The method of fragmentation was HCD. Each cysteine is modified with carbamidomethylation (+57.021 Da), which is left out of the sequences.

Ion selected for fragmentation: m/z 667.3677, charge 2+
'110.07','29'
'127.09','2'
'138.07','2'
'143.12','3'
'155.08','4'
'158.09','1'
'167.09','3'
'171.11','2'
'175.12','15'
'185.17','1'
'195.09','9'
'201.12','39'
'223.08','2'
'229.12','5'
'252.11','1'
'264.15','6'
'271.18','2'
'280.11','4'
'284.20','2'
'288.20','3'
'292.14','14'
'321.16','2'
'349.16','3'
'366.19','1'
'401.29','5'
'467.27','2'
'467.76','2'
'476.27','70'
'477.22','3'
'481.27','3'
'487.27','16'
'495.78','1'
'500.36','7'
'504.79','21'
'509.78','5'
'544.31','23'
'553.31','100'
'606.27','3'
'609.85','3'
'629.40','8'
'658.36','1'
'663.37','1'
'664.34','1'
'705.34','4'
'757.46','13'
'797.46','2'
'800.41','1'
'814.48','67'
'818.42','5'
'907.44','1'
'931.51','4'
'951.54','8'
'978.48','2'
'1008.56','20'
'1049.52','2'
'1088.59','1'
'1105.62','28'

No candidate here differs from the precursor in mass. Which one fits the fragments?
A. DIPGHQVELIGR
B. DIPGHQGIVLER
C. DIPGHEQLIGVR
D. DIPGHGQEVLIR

Option D, DIPGHGQEVLIR. Matched b and y ion counts: 10 for A, 13 for B, 10 for C and 16 for D.

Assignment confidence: secure
Peak assignments: y1 175.12, y2 288.20, y3 401.29, y4 500.36, y5 629.40, y6 757.46, y7 814.48, y8 951.54, y8++ 476.27, y9 1008.56, y9++ 504.79, y10 1105.62, y10++ 553.31, y11++ 609.85, b2 229.12, b7 705.34, y1-NH3 158.09, y2-NH3 271.18, y7-NH3 797.46, y8-H2O++ 467.27, y8-NH3++ 467.76, y9-H2O++ 495.78, y10-NH3 1088.59, y10-H2O++ 544.31, a2 201.12, precursor-H2O++ 658.36, int. PG-CO 127.09, int. PG 155.08, int. GH-CO 167.09, int. GH 195.09, int. GHG 252.11, int. PGH 292.14, int. PGHG 349.16, int. PGHGQ 477.22, int. PGHGQE 606.27, immonium H 110.07